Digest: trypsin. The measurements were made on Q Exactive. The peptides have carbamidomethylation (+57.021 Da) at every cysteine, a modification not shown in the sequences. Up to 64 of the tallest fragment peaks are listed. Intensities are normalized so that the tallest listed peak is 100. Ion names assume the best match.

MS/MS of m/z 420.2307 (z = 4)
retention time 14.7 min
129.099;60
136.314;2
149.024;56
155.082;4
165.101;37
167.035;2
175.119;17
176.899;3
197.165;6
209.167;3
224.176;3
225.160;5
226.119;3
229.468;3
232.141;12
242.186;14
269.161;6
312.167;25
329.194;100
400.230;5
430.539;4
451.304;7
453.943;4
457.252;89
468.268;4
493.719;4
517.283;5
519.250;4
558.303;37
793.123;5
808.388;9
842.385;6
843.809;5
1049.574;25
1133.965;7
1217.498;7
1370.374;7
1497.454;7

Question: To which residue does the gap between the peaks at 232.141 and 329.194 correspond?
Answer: Between the peaks lies a gap of 97.053, matching proline (P), for which the residue mass is 97.053.

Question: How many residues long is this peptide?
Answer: Its length is 16 residues.

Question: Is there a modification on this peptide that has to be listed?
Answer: Negative.

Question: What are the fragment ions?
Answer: 175.119 y1; 232.141 y2; 329.194 y3; 165.101 y3++; 400.230 y4; 457.252 y5; 558.303 y6; 242.186 b2; 468.268 b8++; 1049.574 b9; 312.167 y3-NH3; 224.176 b2-H2O; 225.160 b2-NH3; 155.082 internal PG; 226.119 internal PQ

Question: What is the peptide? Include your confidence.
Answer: KLPKNEPQNATGAPGR - 99%

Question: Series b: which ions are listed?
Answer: b2, b8 and b9.

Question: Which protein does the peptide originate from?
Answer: Ras-related protein Rab-5C (RAB5C, P51148, Homo sapiens), residues 181 to 196.